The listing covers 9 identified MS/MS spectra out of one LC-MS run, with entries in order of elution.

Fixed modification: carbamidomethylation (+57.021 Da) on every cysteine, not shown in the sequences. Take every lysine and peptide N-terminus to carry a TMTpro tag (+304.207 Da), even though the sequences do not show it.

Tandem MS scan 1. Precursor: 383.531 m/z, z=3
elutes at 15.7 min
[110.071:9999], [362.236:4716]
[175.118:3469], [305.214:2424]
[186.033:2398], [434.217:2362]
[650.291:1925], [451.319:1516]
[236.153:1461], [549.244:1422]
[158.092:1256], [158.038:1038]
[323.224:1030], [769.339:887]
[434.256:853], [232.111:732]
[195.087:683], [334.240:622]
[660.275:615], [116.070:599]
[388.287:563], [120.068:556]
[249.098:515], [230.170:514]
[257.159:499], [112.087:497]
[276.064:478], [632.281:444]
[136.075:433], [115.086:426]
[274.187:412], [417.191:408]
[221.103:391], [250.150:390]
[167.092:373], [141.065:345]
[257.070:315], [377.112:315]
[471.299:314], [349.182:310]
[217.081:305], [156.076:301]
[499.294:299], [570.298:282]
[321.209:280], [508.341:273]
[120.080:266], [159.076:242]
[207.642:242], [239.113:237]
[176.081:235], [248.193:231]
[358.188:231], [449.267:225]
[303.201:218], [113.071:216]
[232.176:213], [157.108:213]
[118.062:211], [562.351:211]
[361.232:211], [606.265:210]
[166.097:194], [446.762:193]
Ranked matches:
* GHTDCVR 0.99
Modified residues: only the fixed ones | Theoretical neutral mass: 1147.5729 Da | Measured neutral mass: 1147.571 Da | Residues the ladder does not order: none
Fragment matches:
110.07 immonium H
362.24 b1
175.12 y1
305.21 intact tag
434.22 y3
650.29 y5
549.24 y4
158.09 y1-NH3
769.34 y6-H2O
334.24 a1
257.16 y2-NH3
112.09 immonium R-NH3
276.06 int. DC
632.28 y5-H2O
274.19 y2
417.19 y3-NH3
221.10 int. HT-H2O
250.15 b2²⁺
377.11 int. TDC
471.30 a2
349.18 b4-H2O²⁺
217.08 int. TD
499.29 b2
239.11 int. HT
358.19 b4²⁺
157.11 y1-H2O

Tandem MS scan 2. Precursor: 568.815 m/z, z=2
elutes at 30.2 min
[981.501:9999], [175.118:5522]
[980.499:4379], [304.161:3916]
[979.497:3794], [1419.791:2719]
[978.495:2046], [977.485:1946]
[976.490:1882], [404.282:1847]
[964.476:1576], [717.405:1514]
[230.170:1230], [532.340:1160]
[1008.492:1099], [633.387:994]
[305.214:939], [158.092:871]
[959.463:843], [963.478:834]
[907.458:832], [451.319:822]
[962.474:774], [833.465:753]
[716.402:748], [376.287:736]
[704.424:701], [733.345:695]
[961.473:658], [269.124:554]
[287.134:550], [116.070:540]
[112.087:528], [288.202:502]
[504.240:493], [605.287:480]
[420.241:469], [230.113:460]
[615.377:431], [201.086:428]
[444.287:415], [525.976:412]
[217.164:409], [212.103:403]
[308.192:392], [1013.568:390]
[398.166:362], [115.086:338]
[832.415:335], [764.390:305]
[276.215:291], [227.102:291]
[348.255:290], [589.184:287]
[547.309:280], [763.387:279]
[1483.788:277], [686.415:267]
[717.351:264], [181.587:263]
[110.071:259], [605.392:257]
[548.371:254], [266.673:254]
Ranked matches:
* VQTAEER 0.99
Modified residues: only the fixed ones | Theoretical neutral mass: 1135.6158 Da | Protein's organism: Mus musculus | Measured neutral mass: 1135.615 Da | Residues the ladder does not order: none
Fragment matches:
175.12 y1
304.16 y2
404.28 b1
532.34 b2
633.39 b3
305.21 intact tag
158.09 y1-NH3
833.47 b5
376.29 a1
704.42 b4
733.35 y6
287.13 y2-NH3
112.09 immonium R-NH3
504.24 y4
605.29 y5
615.38 b3-H2O
686.42 b4-H2O
605.39 a3

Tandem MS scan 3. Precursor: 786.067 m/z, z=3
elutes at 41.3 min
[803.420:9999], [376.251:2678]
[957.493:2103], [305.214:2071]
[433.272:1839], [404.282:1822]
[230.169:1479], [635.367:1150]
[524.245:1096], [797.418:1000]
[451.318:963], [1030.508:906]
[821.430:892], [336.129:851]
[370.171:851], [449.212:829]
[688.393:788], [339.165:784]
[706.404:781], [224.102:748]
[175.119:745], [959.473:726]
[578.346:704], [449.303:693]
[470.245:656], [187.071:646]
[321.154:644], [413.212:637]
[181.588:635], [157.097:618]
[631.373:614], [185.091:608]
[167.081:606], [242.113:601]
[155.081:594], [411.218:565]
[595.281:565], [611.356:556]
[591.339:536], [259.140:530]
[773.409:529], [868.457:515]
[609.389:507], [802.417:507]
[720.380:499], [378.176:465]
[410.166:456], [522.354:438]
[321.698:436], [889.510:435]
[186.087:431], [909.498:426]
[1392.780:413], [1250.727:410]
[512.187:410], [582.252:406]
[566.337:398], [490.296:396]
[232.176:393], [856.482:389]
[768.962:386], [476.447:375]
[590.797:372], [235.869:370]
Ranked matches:
* AGGTETPSANGEAGGGESAK 0.99
Modified residues: only the fixed ones | Theoretical neutral mass: 2355.1799 Da | Protein's organism: Mus musculus | Measured neutral mass: 2355.179 Da | Residues the ladder does not order: P7-A13, G14-E17
Fragment matches:
803.42 b6-H2O
376.25 b1
305.21 intact tag
433.27 b2
451.32 y1
821.43 b6
370.17 int. PSAN
591.34 b4
609.39 y3
720.38 b5
522.35 y2
186.09 int. AGG
909.50 y7
490.30 b3

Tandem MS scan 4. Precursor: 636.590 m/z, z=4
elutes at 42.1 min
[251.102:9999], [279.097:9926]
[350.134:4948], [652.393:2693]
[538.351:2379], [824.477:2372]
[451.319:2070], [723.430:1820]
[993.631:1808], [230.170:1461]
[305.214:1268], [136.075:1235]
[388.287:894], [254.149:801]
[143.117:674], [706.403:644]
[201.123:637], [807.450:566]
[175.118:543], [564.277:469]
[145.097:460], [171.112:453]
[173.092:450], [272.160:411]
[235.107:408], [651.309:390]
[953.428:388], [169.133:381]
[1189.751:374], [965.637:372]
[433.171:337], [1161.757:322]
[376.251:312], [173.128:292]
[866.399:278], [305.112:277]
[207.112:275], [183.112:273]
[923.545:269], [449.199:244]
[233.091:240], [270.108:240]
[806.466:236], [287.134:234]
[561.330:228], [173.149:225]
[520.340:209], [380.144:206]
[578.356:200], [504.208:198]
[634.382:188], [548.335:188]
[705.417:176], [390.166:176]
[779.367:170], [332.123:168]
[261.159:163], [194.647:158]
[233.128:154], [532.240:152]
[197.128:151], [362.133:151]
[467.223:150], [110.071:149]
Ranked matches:
* AQGKPVSGQESSQSPYER 0.90
Modified residues: only the fixed ones | Theoretical neutral mass: 2542.3273 Da | Protein's organism: Mus musculus | Measured neutral mass: 2542.331 Da | Residues the ladder does not order: Q2-G3, P5-V6, S7-E10, Y16-E17
Fragment matches:
993.63 b4
305.21 intact tag
136.08 immonium Y
175.12 y1
564.28 y4
651.31 y5
953.43 y8
1189.75 b6
965.64 a4
1161.76 a6
376.25 b1
866.40 y7
287.13 y2-NH3
561.33 b3
779.37 y6
467.22 y3

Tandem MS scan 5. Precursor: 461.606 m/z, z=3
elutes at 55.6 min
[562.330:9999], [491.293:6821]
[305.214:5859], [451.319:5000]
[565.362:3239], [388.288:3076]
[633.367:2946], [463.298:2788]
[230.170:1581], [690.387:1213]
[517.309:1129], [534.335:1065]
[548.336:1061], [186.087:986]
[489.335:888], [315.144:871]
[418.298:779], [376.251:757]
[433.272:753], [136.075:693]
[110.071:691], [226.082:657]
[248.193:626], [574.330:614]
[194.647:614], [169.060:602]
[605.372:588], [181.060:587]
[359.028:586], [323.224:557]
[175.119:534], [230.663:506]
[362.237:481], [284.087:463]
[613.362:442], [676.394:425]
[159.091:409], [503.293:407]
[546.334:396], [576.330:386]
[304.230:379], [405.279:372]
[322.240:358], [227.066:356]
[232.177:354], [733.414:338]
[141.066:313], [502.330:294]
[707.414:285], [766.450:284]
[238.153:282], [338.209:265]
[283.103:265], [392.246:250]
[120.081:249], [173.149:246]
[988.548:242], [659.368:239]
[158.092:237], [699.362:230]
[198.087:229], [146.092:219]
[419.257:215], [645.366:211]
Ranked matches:
* WAAGQNK 0.99
Modified residues: only the fixed ones | Theoretical neutral mass: 1381.7963 Da | Protein's organism: Mus musculus | Measured neutral mass: 1381.796 Da | Residues the ladder does not order: none
Fragment matches:
562.33 b2
491.29 b1
305.21 intact tag
451.32 y1
565.36 y2
633.37 b3
463.30 a1
690.39 b4
534.34 a2
548.34 y2-NH3
186.09 int. GQ
605.37 a3
676.39 y3-NH3
159.09 immonium W
733.41 y4-NH3
158.09 int. GQ-CO

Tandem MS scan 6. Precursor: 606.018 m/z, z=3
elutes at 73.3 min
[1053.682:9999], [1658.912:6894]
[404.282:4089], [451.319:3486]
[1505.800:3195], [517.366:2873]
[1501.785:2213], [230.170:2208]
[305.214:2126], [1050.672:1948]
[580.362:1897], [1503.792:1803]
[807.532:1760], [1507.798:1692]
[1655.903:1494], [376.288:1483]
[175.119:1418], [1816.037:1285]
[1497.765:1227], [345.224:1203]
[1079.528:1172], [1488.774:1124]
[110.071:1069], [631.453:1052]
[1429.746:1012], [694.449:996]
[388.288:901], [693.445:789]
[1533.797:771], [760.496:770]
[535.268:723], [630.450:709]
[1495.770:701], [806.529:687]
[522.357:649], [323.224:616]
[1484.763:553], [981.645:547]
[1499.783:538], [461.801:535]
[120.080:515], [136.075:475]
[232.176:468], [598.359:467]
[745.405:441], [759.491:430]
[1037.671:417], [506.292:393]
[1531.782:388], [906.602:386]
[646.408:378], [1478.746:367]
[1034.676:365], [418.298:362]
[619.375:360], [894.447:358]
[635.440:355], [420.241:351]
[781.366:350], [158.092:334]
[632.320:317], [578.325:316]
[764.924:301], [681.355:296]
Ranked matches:
* KGQLCFEGLR 0.90
Modified residues: only the fixed ones | Theoretical neutral mass: 1815.0322 Da | Protein's organism: Mus musculus | Measured neutral mass: 1815.032 Da | Residues the ladder does not order: G2-Q3, F6-E7
Fragment matches:
305.21 intact tag
175.12 y1
1816.04 prec
345.22 y3
1079.53 y9
461.80 b3²⁺
120.08 immonium F
598.36 b5²⁺
894.45 y7
781.37 y6
158.09 y1-NH3
764.92 b8²⁺

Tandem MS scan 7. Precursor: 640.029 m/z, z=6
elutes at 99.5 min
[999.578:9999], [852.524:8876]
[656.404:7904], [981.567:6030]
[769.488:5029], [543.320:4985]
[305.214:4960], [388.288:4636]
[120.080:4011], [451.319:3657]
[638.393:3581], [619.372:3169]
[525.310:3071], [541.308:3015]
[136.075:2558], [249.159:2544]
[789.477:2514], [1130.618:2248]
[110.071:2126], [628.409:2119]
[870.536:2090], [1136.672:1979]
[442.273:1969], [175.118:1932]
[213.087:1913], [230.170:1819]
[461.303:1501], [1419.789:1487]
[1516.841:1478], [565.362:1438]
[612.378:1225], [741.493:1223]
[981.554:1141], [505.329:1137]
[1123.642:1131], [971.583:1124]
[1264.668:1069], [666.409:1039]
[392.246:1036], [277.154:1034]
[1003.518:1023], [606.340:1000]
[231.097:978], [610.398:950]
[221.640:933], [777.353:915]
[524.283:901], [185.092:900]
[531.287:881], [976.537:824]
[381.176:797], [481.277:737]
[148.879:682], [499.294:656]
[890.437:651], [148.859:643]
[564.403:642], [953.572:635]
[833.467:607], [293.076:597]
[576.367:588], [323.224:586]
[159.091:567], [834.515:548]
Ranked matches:
* HTLITEMVALNPDFKPPADYKPPATR 0.90
Modified residues: only the fixed ones | Theoretical neutral mass: 3834.1324 Da | Protein's organism: Mus musculus | Measured neutral mass: 3834.130 Da | Residues the ladder does not order: V8-K15, P17-D19, Y20-K21, P22-T25
Fragment matches:
999.58 b6
852.52 b5-H2O
656.40 b3
981.57 b6-H2O
769.49 b4
543.32 b2
305.21 intact tag
120.08 immonium F
638.39 b3-H2O
525.31 b2-H2O
541.31 y5
136.08 immonium Y
1130.62 b7
110.07 immonium H
628.41 a3
870.54 b5
1136.67 y7
442.27 b1
175.12 y1
213.09 int. PD
1419.79 y10
1516.84 y11
741.49 a4
971.58 a6
606.34 b8-H2O²⁺
231.10 int. TE
221.64 b1²⁺
524.28 y5-NH3
185.09 int. PD-CO
976.54 int. PPADYK
381.18 int. PPAD

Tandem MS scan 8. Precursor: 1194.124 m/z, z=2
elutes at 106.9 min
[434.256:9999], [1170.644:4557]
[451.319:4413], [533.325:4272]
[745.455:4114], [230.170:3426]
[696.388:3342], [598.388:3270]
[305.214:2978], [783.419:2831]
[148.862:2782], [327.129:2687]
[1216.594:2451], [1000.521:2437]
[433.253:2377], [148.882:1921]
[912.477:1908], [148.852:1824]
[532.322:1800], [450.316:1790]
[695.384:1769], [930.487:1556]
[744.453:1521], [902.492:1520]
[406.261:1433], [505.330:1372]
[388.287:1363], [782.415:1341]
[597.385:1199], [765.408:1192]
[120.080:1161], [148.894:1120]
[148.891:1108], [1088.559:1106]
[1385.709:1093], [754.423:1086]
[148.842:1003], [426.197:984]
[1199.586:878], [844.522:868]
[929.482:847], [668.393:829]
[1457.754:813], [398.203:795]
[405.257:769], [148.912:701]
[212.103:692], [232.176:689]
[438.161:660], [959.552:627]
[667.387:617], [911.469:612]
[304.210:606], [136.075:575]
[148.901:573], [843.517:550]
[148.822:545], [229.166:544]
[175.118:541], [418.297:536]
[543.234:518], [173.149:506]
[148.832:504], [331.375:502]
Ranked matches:
* EVYSFASEPNDVFFK 0.99
Modified residues: only the fixed ones | Theoretical neutral mass: 2386.2342 Da | Protein's organism: Mus musculus | Measured neutral mass: 2386.233 Da | Residues the ladder does not order: A6-S7, P9-N10
Fragment matches:
434.26 b1
1170.64 y7
451.32 y1
533.33 b2
745.46 y3
696.39 b3
598.39 y2
305.21 intact tag
783.42 b4
327.13 int. PND
912.48 b5-H2O
930.49 b5
902.49 a5
406.26 a1
505.33 a2
765.41 b4-H2O
120.08 immonium F
1088.56 b7
426.20 int. PNDV
1199.59 b8-H2O
844.52 y4
668.39 a3
1457.75 y10
212.10 int. PN
959.55 y5
136.08 immonium Y

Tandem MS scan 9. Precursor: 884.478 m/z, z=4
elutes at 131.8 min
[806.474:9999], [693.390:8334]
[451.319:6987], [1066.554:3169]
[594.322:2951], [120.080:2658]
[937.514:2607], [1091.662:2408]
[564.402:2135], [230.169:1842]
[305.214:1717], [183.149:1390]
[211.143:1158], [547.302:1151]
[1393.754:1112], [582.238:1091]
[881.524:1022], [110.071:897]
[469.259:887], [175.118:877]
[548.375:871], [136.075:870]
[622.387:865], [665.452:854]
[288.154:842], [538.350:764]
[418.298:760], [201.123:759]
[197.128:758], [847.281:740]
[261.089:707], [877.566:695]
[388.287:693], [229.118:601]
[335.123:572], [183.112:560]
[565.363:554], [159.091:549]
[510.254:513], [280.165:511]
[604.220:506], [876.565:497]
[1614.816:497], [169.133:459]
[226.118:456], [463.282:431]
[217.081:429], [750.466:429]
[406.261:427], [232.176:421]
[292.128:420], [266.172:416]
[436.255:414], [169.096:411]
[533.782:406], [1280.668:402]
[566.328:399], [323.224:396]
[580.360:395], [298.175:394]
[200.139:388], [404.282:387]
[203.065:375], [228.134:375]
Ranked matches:
* TGMVLMEVNLLSGFSASSDSIPLSETLK 0.90
Modified residues: only the fixed ones | Theoretical neutral mass: 3533.8858 Da | Protein's organism: Mus musculus | Measured neutral mass: 3533.883 Da | Residues the ladder does not order: V8-I21, P22-L23, S24-E25
Fragment matches:
806.47 b5
693.39 b4
451.32 y1
1066.55 b7
594.32 b3
120.08 immonium F
937.51 b6
1091.66 y7
564.40 y2
305.21 intact tag
183.15 int. IP-CO
211.14 int. IP
881.52 y5
665.45 y3
201.12 int. LS
261.09 int. ME
229.12 int. EV
183.11 int. LS-H2O
280.17 int. SIP-H2O
463.28 b2
217.08 int. SE
406.26 b1
292.13 int. SGF
566.33 a3
298.18 int. SIP
200.14 int. NL-CO
203.07 int. SD
228.13 int. NL

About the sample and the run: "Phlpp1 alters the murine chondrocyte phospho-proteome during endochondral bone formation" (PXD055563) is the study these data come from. Material from Mus musculus was analysed. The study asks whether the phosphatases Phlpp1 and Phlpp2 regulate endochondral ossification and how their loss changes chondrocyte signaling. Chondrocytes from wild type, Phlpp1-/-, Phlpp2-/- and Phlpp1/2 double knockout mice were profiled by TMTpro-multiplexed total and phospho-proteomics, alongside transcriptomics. Recorded for this sample: material: chondrocytes; extract: total protein (unenriched); fraction: 03. Digestion was done with trypsin. Instrument for these spectra: Orbitrap Fusion Lumos.